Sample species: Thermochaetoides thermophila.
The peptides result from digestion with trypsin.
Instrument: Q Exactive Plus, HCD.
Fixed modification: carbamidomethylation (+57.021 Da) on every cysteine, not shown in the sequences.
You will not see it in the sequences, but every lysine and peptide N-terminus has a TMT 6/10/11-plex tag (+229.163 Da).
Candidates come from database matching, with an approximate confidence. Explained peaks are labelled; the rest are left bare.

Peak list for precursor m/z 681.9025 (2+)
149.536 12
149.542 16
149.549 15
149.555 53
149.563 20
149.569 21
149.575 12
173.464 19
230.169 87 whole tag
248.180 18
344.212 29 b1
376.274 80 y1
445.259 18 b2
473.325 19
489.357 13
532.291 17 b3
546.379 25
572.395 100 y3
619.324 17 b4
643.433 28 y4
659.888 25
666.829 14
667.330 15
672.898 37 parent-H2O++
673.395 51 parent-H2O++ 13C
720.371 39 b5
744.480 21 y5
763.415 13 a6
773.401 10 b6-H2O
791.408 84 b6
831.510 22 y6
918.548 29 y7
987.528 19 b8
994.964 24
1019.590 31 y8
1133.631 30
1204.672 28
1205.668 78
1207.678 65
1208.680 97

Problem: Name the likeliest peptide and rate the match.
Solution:
1. NTSSTAPVK, secure